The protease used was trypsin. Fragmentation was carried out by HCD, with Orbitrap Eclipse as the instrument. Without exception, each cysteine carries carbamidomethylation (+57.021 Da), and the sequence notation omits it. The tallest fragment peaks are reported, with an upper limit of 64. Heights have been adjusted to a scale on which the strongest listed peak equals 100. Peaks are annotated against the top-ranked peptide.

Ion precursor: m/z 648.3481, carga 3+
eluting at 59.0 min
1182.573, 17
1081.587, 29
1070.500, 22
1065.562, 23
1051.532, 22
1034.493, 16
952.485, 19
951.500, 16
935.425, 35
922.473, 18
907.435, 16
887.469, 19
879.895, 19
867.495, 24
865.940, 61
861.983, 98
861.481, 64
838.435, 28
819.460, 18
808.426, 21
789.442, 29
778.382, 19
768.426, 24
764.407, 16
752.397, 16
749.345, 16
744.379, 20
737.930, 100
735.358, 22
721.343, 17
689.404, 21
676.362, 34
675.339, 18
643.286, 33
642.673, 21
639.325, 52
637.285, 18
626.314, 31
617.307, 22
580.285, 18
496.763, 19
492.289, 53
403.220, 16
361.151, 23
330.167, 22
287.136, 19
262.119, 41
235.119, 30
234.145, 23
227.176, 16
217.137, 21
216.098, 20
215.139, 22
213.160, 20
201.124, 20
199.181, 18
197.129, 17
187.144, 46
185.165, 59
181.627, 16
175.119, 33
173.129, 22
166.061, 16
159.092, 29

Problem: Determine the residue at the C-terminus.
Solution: Lysine (K)

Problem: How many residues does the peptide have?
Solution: 17 residues in total.

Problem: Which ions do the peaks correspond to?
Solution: y2 at 234.145, y7 at 838.435, y9 at 1065.562, y13++ at 744.379, y14++ at 808.426, y15++ at 865.940, y16++ at 922.473, b2 at 213.160, b9++ at 496.763, a2 at 185.165, prec-NH3+++ at 642.673

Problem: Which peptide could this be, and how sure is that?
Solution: VIDKN[Deamidated]GIHNLENITFSK, 90%

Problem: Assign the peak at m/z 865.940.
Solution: m/z 865.940 corresponds to y15++, i.e. the last 15 residues (DKNGIHNLENITFSK), charge 2+.

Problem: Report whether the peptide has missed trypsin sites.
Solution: 1, namely after K4.

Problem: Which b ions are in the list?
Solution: b2 and b9.

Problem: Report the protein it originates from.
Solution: Proteasome subunit beta (Psmb2, G3H9V0), residues 182 to 198.